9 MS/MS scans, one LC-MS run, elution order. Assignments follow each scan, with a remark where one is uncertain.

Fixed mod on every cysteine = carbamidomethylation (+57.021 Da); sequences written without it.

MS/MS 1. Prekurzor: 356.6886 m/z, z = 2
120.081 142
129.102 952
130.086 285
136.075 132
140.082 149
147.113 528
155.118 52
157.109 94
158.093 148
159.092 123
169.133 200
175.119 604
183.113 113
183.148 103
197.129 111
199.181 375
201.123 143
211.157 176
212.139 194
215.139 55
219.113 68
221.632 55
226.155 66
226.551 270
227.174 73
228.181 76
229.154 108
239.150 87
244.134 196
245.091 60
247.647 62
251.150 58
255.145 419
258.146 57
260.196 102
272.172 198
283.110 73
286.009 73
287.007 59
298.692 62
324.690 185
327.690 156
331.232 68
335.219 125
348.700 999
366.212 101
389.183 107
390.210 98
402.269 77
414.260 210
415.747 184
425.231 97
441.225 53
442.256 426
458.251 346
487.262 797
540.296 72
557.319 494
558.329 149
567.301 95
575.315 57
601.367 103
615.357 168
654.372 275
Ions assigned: none made
Best match: unassigned

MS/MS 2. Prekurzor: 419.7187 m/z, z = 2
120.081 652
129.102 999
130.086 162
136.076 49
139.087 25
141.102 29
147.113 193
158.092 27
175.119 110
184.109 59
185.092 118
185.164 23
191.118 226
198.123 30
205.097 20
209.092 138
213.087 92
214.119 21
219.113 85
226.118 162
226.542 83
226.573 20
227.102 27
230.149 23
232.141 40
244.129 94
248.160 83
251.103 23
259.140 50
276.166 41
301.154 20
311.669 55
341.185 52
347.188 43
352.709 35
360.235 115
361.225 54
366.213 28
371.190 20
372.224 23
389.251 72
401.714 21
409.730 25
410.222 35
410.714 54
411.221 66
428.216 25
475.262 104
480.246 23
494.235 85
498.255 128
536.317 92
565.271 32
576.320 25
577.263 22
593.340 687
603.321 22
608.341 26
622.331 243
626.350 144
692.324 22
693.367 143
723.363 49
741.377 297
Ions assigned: none made
Best match: unknown

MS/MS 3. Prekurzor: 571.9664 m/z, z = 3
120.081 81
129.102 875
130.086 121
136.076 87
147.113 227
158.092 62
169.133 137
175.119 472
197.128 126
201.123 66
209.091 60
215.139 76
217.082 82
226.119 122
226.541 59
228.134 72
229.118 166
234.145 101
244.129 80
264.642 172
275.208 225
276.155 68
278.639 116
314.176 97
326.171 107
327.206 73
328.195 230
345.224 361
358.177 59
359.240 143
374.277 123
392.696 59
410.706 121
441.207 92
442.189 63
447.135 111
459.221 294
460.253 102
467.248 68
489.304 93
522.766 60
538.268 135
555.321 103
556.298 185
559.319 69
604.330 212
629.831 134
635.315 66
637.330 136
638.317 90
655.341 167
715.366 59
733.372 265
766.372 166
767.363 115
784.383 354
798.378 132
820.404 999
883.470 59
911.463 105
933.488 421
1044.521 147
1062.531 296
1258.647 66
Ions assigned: none made
Best match: not identified

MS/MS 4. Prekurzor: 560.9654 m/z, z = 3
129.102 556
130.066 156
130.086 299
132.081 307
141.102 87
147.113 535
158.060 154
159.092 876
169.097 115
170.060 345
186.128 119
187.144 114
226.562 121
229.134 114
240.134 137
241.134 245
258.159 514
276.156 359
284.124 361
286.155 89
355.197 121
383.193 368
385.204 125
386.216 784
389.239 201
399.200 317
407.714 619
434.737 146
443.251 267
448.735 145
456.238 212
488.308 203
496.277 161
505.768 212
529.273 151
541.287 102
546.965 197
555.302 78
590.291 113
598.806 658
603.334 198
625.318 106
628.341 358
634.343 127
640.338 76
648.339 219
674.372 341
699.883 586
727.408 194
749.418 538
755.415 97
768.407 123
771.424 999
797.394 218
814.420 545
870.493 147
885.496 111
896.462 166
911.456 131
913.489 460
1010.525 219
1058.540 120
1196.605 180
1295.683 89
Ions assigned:
y9: 1058.54
a2: 187.14
y11-NH3^2: 625.32
Best match: TLSLHAPGTYQHSLR [60%] / IGSHIVIGGYGVSYMK [5%]

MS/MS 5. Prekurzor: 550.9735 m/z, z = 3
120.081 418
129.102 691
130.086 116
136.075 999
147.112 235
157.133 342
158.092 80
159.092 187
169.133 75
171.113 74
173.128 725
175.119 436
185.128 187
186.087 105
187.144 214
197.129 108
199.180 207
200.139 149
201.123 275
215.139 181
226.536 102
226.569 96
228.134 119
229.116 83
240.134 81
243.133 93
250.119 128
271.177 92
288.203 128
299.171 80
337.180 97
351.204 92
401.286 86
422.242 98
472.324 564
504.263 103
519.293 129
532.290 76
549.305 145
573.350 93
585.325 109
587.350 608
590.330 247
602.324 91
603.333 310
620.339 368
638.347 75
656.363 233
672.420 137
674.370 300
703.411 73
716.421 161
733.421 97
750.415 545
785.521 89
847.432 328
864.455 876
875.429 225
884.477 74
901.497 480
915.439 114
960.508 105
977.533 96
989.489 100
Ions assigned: none made
Best match: unknown

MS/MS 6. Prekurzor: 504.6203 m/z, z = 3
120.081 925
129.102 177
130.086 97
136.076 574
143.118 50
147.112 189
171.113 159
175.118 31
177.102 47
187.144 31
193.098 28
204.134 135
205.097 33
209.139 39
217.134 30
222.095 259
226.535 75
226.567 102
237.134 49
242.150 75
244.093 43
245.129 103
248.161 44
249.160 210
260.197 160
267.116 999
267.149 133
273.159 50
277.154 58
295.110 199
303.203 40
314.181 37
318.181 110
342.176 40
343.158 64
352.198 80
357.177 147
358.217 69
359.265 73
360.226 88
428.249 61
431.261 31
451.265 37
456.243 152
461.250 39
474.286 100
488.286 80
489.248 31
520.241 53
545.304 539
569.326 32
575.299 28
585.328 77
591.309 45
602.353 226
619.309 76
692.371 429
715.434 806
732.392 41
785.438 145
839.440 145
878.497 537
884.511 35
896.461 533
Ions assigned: none made
Best match: none found
Several fragments fit a peptide of similar m/z: IGFFGGAGVGK/2 at m/z 505.28, with y1 147.11, b2 171.11, y2 204.13, y3 303.20, b3 318.18, y4 360.23, y5 431.26, y6 488.29, y7 545.30, y8 692.37, y9 839.44, y10 896.46

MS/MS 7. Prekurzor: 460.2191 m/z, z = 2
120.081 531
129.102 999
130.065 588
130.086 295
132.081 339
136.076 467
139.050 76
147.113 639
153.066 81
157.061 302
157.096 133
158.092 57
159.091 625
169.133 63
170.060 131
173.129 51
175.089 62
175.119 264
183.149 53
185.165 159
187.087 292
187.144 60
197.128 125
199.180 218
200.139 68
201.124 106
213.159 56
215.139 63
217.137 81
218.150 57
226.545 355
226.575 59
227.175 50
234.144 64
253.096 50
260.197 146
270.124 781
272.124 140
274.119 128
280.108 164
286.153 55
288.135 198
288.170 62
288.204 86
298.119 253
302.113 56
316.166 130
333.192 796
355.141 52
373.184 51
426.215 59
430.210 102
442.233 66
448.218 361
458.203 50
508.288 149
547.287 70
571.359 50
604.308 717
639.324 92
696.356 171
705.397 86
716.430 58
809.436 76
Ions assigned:
y1-H2O: 129.10
y2: 333.19
y5: 604.31
y1: 147.11
imm. W: 159.09
y3: 448.22
y1-NH3: 130.09
b2-H2O: 298.12
a2: 288.14
int GVD: 272.12
y2-NH3: 316.17
y3-H2O: 430.21
y4: 547.29
b3-H2O: 355.14
int WGVD: 458.20
Best match: EWGVDWK [95%]

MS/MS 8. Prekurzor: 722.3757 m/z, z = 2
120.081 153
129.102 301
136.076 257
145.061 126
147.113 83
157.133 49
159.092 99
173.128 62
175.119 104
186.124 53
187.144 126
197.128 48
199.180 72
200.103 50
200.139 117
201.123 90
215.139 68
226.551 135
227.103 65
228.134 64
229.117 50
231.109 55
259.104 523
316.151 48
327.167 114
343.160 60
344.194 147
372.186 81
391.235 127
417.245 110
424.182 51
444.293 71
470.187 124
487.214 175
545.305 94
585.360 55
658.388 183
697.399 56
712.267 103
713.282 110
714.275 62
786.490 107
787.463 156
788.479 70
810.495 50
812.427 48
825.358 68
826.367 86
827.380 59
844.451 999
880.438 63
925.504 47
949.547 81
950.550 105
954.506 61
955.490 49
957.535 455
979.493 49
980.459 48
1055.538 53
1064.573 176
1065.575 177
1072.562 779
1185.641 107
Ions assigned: none made
Best match: no confident match

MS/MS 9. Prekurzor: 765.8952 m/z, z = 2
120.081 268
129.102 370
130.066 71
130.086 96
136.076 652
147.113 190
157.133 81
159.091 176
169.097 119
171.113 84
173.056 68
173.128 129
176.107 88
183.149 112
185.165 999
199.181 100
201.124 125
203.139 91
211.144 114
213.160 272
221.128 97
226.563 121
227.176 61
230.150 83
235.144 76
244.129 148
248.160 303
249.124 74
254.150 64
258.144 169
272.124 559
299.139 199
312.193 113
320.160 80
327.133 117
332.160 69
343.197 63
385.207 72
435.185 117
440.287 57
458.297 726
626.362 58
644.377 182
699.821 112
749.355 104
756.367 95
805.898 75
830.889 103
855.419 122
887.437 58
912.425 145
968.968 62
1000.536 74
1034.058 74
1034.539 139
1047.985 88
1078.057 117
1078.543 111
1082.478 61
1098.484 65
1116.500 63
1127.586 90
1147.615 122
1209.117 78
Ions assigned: none made
Best match: unknown

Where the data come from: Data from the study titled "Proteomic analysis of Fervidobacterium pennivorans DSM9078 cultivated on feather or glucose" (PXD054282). Origin (species): Fervidobacterium pennivorans DSM 9078. The sample: strain: DSM 9078; genome: CP003260. Protein digestion was performed with trypsin. What were the spectra measured on? Orbitrap Exploris 480.